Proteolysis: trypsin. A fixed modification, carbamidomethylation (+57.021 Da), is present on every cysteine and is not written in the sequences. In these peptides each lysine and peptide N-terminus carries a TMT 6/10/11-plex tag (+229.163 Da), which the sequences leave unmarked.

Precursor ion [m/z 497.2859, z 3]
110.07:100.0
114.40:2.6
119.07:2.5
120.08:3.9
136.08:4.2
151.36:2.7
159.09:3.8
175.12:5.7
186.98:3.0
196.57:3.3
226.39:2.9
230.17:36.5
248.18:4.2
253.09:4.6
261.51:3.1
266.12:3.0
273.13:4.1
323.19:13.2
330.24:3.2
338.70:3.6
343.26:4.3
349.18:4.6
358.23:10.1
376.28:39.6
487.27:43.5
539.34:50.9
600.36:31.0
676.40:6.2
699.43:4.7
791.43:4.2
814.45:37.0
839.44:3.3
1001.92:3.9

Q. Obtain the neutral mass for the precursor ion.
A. 1488.836 Da; that is (m/z − 1.00728) times 3.

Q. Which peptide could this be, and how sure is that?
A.
1) QELVDHYK (near certain, 99%)

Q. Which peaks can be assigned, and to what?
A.
m/z 110.07: imm. H
m/z 136.08: imm. Y
m/z 230.17: whole tag
m/z 253.09: DH internal
m/z 330.24: a1
m/z 338.70: y3^2
m/z 358.23: b1
m/z 376.28: y1
m/z 487.27: b2
m/z 539.34: y2
m/z 600.36: b3
m/z 676.40: y3
m/z 699.43: b4
m/z 791.43: y4
m/z 814.45: b5

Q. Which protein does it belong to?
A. Tyrosine-protein kinase HCK (HCK, P08631), residues 220 to 227.

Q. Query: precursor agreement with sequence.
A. The error is +1.1 ppm relative to the theoretical m/z of 497.2854.

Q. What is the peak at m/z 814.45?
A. Peak m/z 814.45 -> b5: the first 5 residues (QELVD), charge 1+.